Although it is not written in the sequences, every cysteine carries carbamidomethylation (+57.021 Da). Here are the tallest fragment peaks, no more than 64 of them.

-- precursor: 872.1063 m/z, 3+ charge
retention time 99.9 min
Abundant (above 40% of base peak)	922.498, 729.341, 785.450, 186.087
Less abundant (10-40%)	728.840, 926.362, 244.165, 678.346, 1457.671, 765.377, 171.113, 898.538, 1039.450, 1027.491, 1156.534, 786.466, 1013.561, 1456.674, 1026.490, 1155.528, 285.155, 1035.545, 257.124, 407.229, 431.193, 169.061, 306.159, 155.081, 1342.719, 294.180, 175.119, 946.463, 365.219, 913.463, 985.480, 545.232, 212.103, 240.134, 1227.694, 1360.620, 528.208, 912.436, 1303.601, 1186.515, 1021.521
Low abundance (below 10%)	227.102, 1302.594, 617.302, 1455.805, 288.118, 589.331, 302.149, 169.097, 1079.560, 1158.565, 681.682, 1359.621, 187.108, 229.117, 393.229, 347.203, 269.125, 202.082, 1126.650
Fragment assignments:
169.061,b2-NH3
175.119,y1
186.087,b2
257.124,b3
347.203,y3
393.229,y7^2
528.208,b6-NH3
545.232,b6
589.331,y5
617.302,internal PPGHLD
785.450,y7
898.538,y8
922.498,y17^2
1013.561,y9
1035.545,y19^2
1126.650,y10
1227.694,y11
1342.719,y12
1455.805,y13
Proposed peptide: GQASNSPEPPGHLDTLDLPVIETAR
Reliability: secure, 99%
Modifications: none
Calculated mass: 2613.3035 Da
Precursor mass error: -2.4 ppm
Bonds covered: 14 of 24
Organism: Ruegeria pomeroyi
Observed mass: 2613.297 Da
Likely also present: AVNPGFENFSPSEAFK, 2+, precursor 870.91. Ions: b2 171.113, b3 285.155, y2 294.180, y3 365.219, y6 678.346, y7 765.377, y9 1026.490, y10 1155.528, y11 1302.594, y12 1359.621, y13 1456.674

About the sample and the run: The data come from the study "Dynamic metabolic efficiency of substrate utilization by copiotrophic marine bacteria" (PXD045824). Species listed for the study: Alteromonas macleodii and Ruegeria pomeroyi DSS-3. Recorded for this sample: strain: DSS-3; material: cells; medium: glucose + acetate. Cleavage enzyme: trypsin. Acquisition instrument: Orbitrap Fusion.